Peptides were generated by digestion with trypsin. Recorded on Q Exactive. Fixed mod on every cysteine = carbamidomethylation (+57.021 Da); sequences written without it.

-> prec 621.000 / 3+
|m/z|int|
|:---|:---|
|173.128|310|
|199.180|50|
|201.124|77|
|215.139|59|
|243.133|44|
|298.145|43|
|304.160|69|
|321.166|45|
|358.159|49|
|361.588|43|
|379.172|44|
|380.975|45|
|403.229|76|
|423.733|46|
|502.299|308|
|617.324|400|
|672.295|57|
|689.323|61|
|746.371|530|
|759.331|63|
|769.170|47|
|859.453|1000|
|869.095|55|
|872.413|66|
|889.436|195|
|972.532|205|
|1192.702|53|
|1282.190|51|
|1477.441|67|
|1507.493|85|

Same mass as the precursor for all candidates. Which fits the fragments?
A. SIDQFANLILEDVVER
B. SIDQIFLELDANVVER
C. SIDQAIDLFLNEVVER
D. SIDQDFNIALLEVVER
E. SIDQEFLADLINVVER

SIDQFANLILEDVVER, option A. How many b and y ions match? 9 for A, 4 for B, 5 for C, 4 for D and 4 for E.

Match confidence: 90%
Assigned peaks: 859.453 = y7+, 746.371 = y6+, 617.324 = y5+, 173.128 = a2+, 502.299 = y4+, 972.532 = y8+, 889.436 = b8+, 201.124 = b2+, 403.229 = y3+, 304.160 = y2+, 872.413 = b8-NH3+, 759.331 = b7-NH3+, 215.139 = int. LE-CO, 358.159 = int. LED, 243.133 = int. LE, 298.145 = b3-H2O+